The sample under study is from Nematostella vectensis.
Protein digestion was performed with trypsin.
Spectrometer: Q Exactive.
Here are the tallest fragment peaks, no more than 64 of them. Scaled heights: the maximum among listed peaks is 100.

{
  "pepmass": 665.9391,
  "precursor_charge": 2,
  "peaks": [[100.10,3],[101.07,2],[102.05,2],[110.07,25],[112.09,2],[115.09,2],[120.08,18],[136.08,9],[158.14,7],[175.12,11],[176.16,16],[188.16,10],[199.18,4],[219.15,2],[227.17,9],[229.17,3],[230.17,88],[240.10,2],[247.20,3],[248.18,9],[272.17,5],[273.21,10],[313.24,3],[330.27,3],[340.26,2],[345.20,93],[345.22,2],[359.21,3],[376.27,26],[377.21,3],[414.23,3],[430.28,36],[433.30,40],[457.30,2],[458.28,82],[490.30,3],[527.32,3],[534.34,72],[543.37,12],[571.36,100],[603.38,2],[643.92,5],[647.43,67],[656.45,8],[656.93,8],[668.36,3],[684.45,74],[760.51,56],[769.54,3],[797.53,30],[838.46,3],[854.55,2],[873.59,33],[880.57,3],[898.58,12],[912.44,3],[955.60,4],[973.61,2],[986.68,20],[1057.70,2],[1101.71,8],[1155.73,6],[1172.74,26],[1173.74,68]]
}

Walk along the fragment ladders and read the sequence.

The 2+ precursor ion, m/z 665.9391, has neutral mass 1329.864 Da.

We read the y series from the C-terminus, starting from water plus a proton (19.018):
y1 376.27: +357.25 = K(+229.16)
y2 433.30: +57.03 = G
y3 534.34: +101.04 = T
y4 647.43: +113.09 = L/I
y5 760.51: +113.08 = L/I
y6 873.59: +113.08 = L/I
y7 986.68: +113.09 = L/I
From: last y ion; to: whole peptide (MH+); difference: 344.19 = D with the terminal +229.16

From a start of one proton (1.007), the b ions read from the N-terminal end:
b1 345.20: +344.19 = D with the terminal +229.16
b2 458.28: +113.08 = L/I
b3 571.36: +113.08 = L/I
b4 684.45: +113.09 = L/I
b5 797.53: +113.08 = L/I
b6 898.58: +101.05 = T
b7 955.60: +57.02 = G
MH+ - H2O - last b ion: 357.26 = K(+229.16)

Answer: the peptide is (tmt)-DIIIITGK(tmt), with calculated mass 1329.864 Da. The mass differences alone cannot distinguish L from I.

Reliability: almost certain
Peaks accounted for: internal-II-CO = 199.18, internal-II = 227.17, tag ion = 230.17, internal-III = 340.26, b1 = 345.20, y1 = 376.27, a2 = 430.28, y2 = 433.30, b2 = 458.28, y3 = 534.34, a3 = 543.37, b3 = 571.36, y4 = 647.43, a4 = 656.45, precursor-H2O^2 = 656.93, b4 = 684.45, y5 = 760.51, a5 = 769.54, b5 = 797.53, y6 = 873.59, b6-H2O = 880.57, b6 = 898.58, b7 = 955.60, y7 = 986.68